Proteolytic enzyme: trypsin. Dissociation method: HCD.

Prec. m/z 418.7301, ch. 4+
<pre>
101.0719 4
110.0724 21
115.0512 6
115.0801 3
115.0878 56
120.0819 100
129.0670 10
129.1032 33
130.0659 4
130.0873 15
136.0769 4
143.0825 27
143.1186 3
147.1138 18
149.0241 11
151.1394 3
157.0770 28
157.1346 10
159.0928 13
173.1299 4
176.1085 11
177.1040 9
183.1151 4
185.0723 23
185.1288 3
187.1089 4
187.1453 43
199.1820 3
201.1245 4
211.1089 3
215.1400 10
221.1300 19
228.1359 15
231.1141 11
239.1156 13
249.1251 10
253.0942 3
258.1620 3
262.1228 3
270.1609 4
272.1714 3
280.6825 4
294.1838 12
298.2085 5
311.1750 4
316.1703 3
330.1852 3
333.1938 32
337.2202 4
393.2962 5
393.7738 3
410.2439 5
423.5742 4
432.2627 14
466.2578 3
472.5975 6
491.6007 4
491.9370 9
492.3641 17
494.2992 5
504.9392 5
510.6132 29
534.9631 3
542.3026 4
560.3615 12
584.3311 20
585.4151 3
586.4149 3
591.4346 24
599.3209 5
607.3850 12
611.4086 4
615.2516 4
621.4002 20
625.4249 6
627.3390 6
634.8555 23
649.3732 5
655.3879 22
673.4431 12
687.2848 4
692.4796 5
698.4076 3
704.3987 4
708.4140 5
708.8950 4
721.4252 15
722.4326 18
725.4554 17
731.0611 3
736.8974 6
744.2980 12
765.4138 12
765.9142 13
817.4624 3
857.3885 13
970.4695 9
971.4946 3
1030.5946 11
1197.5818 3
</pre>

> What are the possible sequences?
AAGGFTHDELLKVWK [secure, 99%]

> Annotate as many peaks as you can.
mz,ion
101.0719,int. AG-CO
110.0724,imm(H)
115.0512,int. GG
115.0878,a2
120.0819,imm(F)
129.0670,int. AG
129.1032,y1-H2O
130.0873,y1-NH3
143.0825,b2
147.1138,y1
159.0928,imm(W)
221.1300,int. FT-CO
231.1141,int. FT-H2O
239.1156,b4-H2O
249.1251,int. FT
253.0942,int. HD
272.1714,y4-NH3^2+
280.6825,y4^2+
316.1703,y2-NH3
333.1938,y2
337.2202,y5^2+
423.5742,y10^3+
432.2627,y3
472.5975,y11^3+
491.6007,y12^3+
510.6132,y13^3+
560.3615,y4
584.3311,y9^2+
634.8555,y10^2+
673.4431,y5
736.8974,y12^2+
765.4138,y13^2+
765.9142,y13^2+ isotope
1030.5946,y8